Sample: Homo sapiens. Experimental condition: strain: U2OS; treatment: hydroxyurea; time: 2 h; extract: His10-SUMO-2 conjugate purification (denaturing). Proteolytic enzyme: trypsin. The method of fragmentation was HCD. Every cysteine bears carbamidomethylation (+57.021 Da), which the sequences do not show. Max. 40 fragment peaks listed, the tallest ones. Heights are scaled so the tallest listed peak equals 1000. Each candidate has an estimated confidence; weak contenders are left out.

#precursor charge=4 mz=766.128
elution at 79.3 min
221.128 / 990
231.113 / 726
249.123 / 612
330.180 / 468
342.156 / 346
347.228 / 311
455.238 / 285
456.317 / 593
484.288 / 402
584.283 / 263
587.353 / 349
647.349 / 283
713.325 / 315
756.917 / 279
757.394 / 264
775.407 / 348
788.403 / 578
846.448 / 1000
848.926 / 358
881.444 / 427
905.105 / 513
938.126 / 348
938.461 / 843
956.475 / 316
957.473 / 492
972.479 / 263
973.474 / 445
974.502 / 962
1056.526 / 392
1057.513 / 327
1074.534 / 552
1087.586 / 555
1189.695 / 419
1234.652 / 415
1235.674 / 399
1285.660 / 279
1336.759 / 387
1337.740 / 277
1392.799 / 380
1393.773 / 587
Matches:
  FTVAESCDRIKDEFQFLQAQYHSLK via the M+1 peak, 90%
Modified residues: only the fixed ones
Molecular formula: C137H206N36O42S
Intensity explained: 52%
Bonds covered: 10 of 24
Organism: Homo sapiens
Measured neutral mass: 3060.483 Da (M+1 peak)
Residues the ladder does not order: F1-T2, A4-Q15, S23-K25
Explained peaks: 347.23 (y3 +SLK), 484.29 (y4 +H), 647.35 (y5 +Y), 775.41 (y6 +Q), 846.45 (y7 +A), 974.50 (y8 +Q), 1087.59 (y9 +L), 1234.65 (y10 +F), 905.11 (y22³⁺), 938.13 (y23³⁺ +V), 249.12 (b2 +FT), 757.39 (y6-H2O), 957.47 (y8-NH3), 231.11 (b2-H2O), 330.18 (b3-H2O), 221.13 (a2), 938.46 (y23³⁺ 13C)